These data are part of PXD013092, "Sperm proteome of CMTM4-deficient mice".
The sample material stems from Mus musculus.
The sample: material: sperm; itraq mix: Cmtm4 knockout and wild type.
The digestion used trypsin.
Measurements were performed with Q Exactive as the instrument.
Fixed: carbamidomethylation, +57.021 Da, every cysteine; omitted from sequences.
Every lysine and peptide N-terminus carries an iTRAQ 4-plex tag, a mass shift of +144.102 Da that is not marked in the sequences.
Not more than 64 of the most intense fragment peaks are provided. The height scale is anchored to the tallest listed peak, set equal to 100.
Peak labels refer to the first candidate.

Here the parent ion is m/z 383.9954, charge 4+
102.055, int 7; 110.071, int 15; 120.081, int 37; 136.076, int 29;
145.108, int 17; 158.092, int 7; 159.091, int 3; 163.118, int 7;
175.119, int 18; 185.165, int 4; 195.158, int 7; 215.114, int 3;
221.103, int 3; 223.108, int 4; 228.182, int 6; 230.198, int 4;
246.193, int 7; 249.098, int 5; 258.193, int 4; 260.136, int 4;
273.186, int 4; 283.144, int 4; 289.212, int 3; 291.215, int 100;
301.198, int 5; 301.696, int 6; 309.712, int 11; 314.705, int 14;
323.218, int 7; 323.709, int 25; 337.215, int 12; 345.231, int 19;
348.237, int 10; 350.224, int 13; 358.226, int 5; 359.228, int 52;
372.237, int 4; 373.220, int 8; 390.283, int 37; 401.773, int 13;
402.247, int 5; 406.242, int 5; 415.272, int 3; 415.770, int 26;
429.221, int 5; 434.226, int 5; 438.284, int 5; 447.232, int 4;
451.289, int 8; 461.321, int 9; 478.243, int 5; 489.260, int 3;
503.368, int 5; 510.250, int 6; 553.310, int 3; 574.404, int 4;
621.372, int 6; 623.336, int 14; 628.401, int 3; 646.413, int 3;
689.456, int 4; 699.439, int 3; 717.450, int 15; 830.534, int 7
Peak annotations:
  291.215 y1+ +K
  390.283 y2+ +V
  503.368 y3+ +L
  273.186 b2++ +KQ
  646.413 b3+ +T
  323.709 b3++
  717.450 b4+ +A
  359.228 b4++
  830.534 b5+ +L
  415.770 b5++
  451.289 b6++ +A
  628.401 b3-H2O+
  314.705 b3-H2O++
  699.439 b4-H2O+
  350.224 b4-H2O++
  689.456 a4+
  102.055 imm. E
  145.108 tag ion
Best match: KQTALAELVK, high, 90%
Elemental formula: C61[13C]9H125N16[15N]3O18; Intensity explained: 49%; Source protein: Albumin (Alb, P07724); Taxon: Mus musculus; Neutral mass: 1531.952 Da; Residues whose order the peaks leave open: K1-Q2